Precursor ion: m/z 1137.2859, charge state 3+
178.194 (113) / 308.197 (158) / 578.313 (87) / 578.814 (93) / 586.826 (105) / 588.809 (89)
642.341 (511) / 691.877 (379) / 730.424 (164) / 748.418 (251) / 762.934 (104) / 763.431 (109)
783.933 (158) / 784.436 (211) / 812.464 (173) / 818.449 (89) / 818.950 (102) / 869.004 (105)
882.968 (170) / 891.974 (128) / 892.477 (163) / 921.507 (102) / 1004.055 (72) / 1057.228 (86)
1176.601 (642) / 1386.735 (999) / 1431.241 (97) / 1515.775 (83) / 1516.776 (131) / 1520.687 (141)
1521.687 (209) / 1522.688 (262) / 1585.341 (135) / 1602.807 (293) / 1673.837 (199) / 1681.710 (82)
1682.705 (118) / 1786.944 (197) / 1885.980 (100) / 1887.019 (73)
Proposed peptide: KLPPLPSLTSQPHQVLASEPIPFSDLQQVSR [0.90]
PTMs: none
Theoretical neutral mass: 3408.8405 Da
Precursor mass error: -1.4 ppm
Matched intensity: 50%
Cleavages seen: 9 of 30
Protein match: Ragulator complex protein LAMTOR1 (LAMTOR1, Q6IAA8)
Species: Homo sapiens
What each peak is:
178.194 (113) "unassigned" / 308.197 (158) "internal LPP" / 578.313 (87) "unassigned" / 578.814 (93) "unassigned" / 586.826 (105) "unassigned" / 588.809 (89) "y10++"
642.341 (511) "unassigned" / 691.877 (379) "unassigned" / 730.424 (164) "y6" / 748.418 (251) "unassigned" / 762.934 (104) "b14++" / 763.431 (109) "b14++ 13C"
783.933 (158) "unassigned" / 784.436 (211) "unassigned" / 812.464 (173) "b15++" / 818.449 (89) "unassigned" / 818.950 (102) "unassigned" / 869.004 (105) "b16++"
882.968 (170) "unassigned" / 891.974 (128) "unassigned" / 892.477 (163) "unassigned" / 921.507 (102) "unassigned" / 1004.055 (72) "b19-NH3++" / 1057.228 (86) "unassigned"
1176.601 (642) "y10" / 1386.735 (999) "y12" / 1431.241 (97) "y26++" / 1515.775 (83) "y13" / 1516.776 (131) "y13 13C" / 1520.687 (141) "unassigned"
1521.687 (209) "unassigned" / 1522.688 (262) "unassigned" / 1585.341 (135) "unassigned" / 1602.807 (293) "y14" / 1673.837 (199) "y15" / 1681.710 (82) "unassigned"
1682.705 (118) "unassigned" / 1786.944 (197) "y16" / 1885.980 (100) "y17" / 1887.019 (73) "unassigned"

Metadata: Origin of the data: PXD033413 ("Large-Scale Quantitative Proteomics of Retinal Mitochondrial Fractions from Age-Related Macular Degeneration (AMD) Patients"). The sample was taken from Homo sapiens. The sample: material: retinal pigment epithelium, organelle-enriched fraction; clinical group: no AMD (Minnesota Grading System stage 1). Digestion of the proteins employed trypsin. Acquisition instrument: Orbitrap Fusion Lumos.